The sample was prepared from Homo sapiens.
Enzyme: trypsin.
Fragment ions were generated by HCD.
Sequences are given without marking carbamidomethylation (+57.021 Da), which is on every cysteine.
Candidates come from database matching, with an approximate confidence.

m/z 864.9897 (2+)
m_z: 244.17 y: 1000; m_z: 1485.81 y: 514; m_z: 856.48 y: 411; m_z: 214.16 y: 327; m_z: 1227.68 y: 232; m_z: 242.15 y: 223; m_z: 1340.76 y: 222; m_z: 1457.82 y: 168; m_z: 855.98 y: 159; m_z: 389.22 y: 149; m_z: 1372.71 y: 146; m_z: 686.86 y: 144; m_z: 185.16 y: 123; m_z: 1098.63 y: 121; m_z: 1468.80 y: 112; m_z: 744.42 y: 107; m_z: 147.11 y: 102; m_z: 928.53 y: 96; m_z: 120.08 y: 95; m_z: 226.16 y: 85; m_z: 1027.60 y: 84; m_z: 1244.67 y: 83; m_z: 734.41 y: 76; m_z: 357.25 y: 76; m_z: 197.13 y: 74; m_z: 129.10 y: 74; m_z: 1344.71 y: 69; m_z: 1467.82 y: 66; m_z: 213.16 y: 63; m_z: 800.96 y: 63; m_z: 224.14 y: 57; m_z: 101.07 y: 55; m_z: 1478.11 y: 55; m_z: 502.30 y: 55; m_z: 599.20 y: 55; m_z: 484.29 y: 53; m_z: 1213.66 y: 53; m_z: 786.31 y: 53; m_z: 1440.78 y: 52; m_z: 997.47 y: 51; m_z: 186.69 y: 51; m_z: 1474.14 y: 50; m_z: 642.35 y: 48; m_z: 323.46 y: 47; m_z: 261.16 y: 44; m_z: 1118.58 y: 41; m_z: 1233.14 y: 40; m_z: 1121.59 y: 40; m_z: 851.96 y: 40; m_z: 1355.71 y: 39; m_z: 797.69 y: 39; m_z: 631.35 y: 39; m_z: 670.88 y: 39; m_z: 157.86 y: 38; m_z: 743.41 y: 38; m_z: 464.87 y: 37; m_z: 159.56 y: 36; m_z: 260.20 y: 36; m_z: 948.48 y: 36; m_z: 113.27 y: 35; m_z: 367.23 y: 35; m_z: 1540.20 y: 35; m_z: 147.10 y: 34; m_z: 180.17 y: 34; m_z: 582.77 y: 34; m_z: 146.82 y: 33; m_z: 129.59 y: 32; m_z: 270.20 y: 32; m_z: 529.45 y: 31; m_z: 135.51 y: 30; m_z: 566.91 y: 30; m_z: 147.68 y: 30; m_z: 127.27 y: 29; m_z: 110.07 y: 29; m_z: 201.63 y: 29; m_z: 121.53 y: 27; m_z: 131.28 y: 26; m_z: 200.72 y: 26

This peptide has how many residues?
Peptide length = 15 residues.

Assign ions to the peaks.
147.11 (y1 +K); 244.17 (y2 +P); 357.25 (y3 +L); 928.53 (y8); 1027.60 (y9 +V); 1098.63 (y10 +A); 1227.68 (y11 +E); 1340.76 (y12 +L); 670.88 (y12++); 744.42 (y13++ +F); 800.96 (y14++ +L); 242.15 (b2 +QL); 389.22 (b3 +F); 502.30 (b4 +L); 631.35 (b5 +E); 1372.71 (b12); 686.86 (b12++); 1485.81 (b13 +L); 743.41 (b13++); 129.10 (y1-H2O); 226.16 (y2-H2O); 224.14 (b2-H2O); 484.29 (b4-H2O); 642.35 (b11-H2O++); 1355.71 (b12-NH3); 1467.82 (b13-H2O); 1468.80 (b13-NH3); 734.41 (b13-H2O++); 101.07 (a1); 214.16 (a2); 1457.82 (a13); 855.98 (precursor-H2O++); 856.48 (precursor-NH3++); 261.16 (LF internal); 120.08 (immonium F)

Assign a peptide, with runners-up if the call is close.
QLFLEAVERSQALPK (prob. 99%)

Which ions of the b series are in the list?
b2, b3, b4, b5, b12 and b13.

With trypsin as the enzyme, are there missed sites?
1, after R9.